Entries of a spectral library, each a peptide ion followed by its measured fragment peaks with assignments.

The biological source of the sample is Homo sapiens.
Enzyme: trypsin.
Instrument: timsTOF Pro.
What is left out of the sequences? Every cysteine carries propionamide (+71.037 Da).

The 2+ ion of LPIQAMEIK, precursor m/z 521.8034
227.102,70
255.143,73
260.197,75 [y2]
263.119,112
274.650,85
303.179,65
306.214,60 [b3-H2O]
314.120,63
325.155,80
339.201,62 [int PIQ]
340.183,62
353.187,87
366.142,61
371.221,74
371.230,131 [y3-H2O]
372.246,68
381.225,56
396.211,59
412.249,59
424.233,62
431.105,56
439.724,125
443.157,126
448.257,72
451.227,83
452.290,67 [b4]
455.273,74
460.200,90
461.190,137
465.264,440 [y8²⁺]
509.258,62
534.270,77
539.232,58
549.287,59
583.274,66
591.317,290 [y5]
592.333,144
603.304,132
632.843,56
635.340,65
652.375,56
661.367,88
670.315,74
670.331,126
671.323,95
672.317,82
701.367,265 [y6-H2O]
702.349,143 [y6-NH3]
703.356,224
711.351,73
719.376,999 [y6]
728.315,59
783.401,146 [b7]
786.396,66
796.430,67
814.439,70 [y7-H2O]
814.476,77
831.461,59
832.458,726 [y7]
879.478,80 [b8-NH3]
893.410,71
929.510,106 [y8]
1121.359,63
1328.215,108
How sure: 0.99

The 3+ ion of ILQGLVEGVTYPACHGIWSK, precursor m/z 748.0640
239.174,71
299.171,120 [int LQG]
310.213,120
355.235,123 [b3]
370.183,72
381.218,76
397.282,82
412.258,176 [b4]
420.225,105 [y3]
439.257,93
497.347,76 [a5]
511.260,73
511.328,77
525.342,140 [b5]
535.267,254 [y9²⁺]
539.314,69
555.315,76
590.329,106 [y5]
609.336,82
616.797,83 [y10²⁺]
624.415,164 [b6]
628.345,160
650.308,116 [int PACHGI]
666.670,237
667.332,413 [y11²⁺]
667.824,102
672.676,194 [y18³⁺]
710.379,127
710.704,121
727.390,114 [y6]
745.368,354 [y13²⁺]
751.821,76
759.915,100
787.410,90
787.914,174
788.447,74
801.382,93 [y14-NH3²⁺]
809.890,352 [y14²⁺]
812.392,77
844.498,70
844.929,294
859.416,191 [y15²⁺]
859.926,232
880.447,72
908.956,272
916.470,129
917.458,74
944.476,460 [y17²⁺]
959.518,70
964.984,81
973.479,121
985.033,151
999.497,109 [y18-H2O²⁺]
999.985,138 [y18-NH3²⁺]
1008.504,283 [y18²⁺]
1009.000,999
1017.029,343
1065.043,100 [y19²⁺]
1065.540,176 [y19²⁺+i]
1069.524,441 [y9]
1218.649,94
1232.589,120 [y10]
1233.575,69
1333.628,154 [y11]
How sure: 0.99